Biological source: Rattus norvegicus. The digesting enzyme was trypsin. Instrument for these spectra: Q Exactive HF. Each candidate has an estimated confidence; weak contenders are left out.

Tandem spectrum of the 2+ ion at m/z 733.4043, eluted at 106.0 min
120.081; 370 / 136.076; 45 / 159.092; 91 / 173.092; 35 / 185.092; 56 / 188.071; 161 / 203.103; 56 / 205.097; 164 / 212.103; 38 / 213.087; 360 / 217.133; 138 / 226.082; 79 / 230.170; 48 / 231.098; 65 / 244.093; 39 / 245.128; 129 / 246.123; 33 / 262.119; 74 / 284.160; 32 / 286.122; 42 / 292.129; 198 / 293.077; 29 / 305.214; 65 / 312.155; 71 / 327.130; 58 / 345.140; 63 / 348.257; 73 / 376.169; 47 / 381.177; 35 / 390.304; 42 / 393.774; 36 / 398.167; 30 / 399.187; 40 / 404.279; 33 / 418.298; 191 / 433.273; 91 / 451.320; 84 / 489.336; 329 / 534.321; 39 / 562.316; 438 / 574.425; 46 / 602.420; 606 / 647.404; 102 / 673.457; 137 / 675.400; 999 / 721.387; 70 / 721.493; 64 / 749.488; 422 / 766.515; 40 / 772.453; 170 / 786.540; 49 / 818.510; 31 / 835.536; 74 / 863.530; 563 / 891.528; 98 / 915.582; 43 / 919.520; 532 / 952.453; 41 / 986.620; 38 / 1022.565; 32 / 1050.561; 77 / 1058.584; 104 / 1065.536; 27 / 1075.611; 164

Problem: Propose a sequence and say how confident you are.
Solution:
1) [TMTpro]-LALFNPDVSW [99%]

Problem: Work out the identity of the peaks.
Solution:
* 205.10 = y1
* 292.13 = y2
* 418.30 = b1
* 489.34 = b2
* 602.42 = b3
* 749.49 = b4
* 863.53 = b5
* 1075.61 = b7
* 1058.58 = b7-NH3
* 390.30 = a1
* 574.43 = a3
* 721.49 = a4
* 835.54 = a5
* 312.16 = internal PDV
* 327.13 = internal NPD
* 399.19 = internal PDVS
* 120.08 = imm F
* 159.09 = imm W
* 305.21 = tag ion

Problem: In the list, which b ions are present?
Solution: b1, b2, b3, b4, b5 and b7.